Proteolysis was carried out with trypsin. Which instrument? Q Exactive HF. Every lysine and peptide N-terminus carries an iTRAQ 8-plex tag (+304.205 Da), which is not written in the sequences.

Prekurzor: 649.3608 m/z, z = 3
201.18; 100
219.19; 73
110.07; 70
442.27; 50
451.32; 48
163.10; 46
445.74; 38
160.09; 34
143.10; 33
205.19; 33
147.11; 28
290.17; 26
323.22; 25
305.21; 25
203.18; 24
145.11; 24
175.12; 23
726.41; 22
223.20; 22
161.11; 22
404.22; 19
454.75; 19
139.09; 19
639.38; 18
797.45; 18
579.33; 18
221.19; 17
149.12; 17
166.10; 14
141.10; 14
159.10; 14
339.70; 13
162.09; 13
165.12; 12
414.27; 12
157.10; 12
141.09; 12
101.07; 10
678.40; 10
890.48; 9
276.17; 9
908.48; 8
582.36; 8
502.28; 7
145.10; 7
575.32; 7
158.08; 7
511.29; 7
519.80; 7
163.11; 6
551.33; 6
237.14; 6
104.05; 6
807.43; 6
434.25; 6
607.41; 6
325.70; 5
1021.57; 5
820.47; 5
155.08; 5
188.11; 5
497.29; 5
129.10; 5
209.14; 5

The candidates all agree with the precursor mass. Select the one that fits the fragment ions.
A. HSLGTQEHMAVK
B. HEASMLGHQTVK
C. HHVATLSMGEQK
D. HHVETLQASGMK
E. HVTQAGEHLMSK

D, peptide HHVETLQASGMK.

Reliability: 0.99
What each peak is: Imm-Q 101.07, Imm-M 104.05, Imm-H 110.07, b2++ 290.17, tag ion 305.21, b3++ 339.70, b4++ 404.22, a1 414.27, b1 442.27, b5-H2O++ 445.74, y1 451.32, b5++ 454.75, b6-H2O++ 502.28, b6++ 511.29, y7++ 519.80, a2 551.33, b7++ 575.32, b2 579.33, y2 582.36, y3 639.38, b3 678.40, y4 726.41, y5 797.45, b4 807.43, b5-H2O 890.48, b5 908.48, b6 1021.57